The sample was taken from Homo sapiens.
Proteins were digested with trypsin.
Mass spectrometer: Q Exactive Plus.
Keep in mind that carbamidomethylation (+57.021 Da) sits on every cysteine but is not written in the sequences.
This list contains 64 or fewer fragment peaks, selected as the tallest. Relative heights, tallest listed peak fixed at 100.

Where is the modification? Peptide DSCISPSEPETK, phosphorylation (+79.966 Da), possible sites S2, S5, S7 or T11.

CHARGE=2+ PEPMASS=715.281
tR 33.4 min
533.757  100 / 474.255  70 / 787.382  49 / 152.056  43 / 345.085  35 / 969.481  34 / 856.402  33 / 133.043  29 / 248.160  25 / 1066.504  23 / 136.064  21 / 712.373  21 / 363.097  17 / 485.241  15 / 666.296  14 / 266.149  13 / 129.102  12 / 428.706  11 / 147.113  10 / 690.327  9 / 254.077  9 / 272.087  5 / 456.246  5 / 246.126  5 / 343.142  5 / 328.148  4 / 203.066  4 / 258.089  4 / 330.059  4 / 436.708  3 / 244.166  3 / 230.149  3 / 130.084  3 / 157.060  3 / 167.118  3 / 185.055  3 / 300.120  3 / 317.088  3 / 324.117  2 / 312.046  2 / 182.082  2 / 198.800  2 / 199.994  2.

DSCIS[+79.9663]PSEPETK, modified at S5. Localization to S5 is in line with y(6) at 690.327 and y(7) at 787.382; localization to S7 is not. b(2) at 203.066 and b(3) at 363.097: consistent with S5, not with S2. Checked against y(2) at 248.160, y(4) at 474.255 and y(7) at 787.382: S5 fits, no fit for T11.

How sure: very high
Fragment ions: 474.26 (y(4)), 787.38 (y(7)), 345.09 (b(3)-H2O), 969.48 (y(9)-H3PO4), 856.40 (y(8)-H3PO4), 133.04 (Imm-C(cam)), 248.16 (y(2)), 363.10 (b(3)), 666.30 (parent-H3PO4²⁺), 129.10 (y(1)-H2O), 428.71 (y(8)-H3PO4²⁺), 147.11 (y(1)), 690.33 (y(6)), 456.25 (y(4)-H2O), 328.15 (PET internal), 203.07 (b(2)), 230.15 (y(2)-H2O), 130.08 (y(1)-NH3), 185.06 (b(2)-H2O)